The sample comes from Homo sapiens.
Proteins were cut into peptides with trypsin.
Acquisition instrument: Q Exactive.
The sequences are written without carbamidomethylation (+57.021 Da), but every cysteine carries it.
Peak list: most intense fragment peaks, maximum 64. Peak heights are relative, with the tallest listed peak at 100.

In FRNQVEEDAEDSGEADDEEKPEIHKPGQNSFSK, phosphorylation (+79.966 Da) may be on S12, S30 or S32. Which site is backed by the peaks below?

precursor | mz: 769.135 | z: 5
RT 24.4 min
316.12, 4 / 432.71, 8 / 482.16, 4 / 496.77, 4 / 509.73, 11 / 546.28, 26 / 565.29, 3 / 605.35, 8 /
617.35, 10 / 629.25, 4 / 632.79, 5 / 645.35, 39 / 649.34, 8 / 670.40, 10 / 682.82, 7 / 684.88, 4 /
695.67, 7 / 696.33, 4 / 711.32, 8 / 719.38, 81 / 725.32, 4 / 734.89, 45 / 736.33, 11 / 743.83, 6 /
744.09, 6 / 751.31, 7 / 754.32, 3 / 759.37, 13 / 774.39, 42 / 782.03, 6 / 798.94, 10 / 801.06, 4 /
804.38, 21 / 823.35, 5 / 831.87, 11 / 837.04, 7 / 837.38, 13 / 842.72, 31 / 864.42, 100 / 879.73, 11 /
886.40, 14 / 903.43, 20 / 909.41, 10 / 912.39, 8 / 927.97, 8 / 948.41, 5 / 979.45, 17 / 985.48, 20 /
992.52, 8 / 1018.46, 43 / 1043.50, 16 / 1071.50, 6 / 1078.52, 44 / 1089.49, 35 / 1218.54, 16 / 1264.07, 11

Position of the modification: S12. Written out: FRNQVEEDAEDS[Phospho]GEADDEEKPEIHKPGQNSFSK. y13++ at 734.89, y8 at 864.42 and y19++ at 1078.52 will fit S12 but will not fit S30. Looking at y13++ at 734.89, y8 at 864.42 and y19++ at 1078.52, the match is with S12, not with S32.

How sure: high
Identified fragments: y8 864.42 | y8++ 432.71 | y9 992.52 | y9++ 496.77 | y10++ 565.29 | y13++ 734.89 | y16++ 927.97 | y17++ 985.48 | y18+++ 695.67 | y19++ 1078.52 | b4 546.28 | b5 645.35 | b6 774.39 | b7 903.43 | b8 1018.46 | b8++ 509.73 | b9 1089.49 | b10 1218.54 | b7-NH3 886.40 | a5 617.35